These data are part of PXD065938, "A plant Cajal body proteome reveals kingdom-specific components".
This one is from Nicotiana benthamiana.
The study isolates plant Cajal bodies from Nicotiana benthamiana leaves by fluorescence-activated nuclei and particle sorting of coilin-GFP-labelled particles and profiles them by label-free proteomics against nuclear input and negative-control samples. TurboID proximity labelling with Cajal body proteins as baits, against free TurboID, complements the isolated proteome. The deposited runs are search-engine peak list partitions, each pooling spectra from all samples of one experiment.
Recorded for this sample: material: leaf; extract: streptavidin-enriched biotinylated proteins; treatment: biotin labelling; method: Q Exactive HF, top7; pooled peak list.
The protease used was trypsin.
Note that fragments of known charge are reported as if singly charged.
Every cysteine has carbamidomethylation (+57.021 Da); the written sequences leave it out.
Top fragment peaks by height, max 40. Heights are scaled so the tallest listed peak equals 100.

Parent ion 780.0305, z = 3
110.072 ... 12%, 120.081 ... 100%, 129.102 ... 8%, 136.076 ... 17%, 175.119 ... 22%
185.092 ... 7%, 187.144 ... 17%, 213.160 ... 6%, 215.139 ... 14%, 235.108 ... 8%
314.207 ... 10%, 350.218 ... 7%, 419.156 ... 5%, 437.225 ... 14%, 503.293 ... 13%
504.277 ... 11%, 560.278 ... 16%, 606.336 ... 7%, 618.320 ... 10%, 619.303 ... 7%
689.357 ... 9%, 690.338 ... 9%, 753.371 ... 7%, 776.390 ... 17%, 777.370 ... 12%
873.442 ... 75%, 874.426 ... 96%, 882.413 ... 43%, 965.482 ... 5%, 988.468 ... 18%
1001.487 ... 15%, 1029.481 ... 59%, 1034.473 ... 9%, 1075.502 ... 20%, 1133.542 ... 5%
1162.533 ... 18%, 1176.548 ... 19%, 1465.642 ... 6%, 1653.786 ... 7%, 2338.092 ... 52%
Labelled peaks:
  175.119 y1
  503.293 y4
  618.320 y5
  689.357 y6
  776.390 y7
  873.442 y8
  437.225 y8++
  988.468 y9
  1075.502 y10
  1162.533 y11
  213.160 b2
  350.218 b3
  606.336 b5
  753.371 b6
  882.413 b7
  1029.481 b8
  1176.548 b9
  1465.642 b12
  965.482 b8-CH4SO
  1001.487 a8
  185.092 PS internal
  187.144 TL-CO internal
  215.139 TL internal
  235.108 FS internal
  110.072 immonium H
  120.081 immonium F
Leading candidate: VLHQQM[+15.9949]EFFSSN[+0.9840]PSADTLNR, 99%
Monoisotopic mass: 2337.0696 Da; Error: +0.0 ppm; Matched intensity: 68%; Cleavages seen: 15 of 19; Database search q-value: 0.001; Order not fixed by the main ion series: V1-L2, T17-N19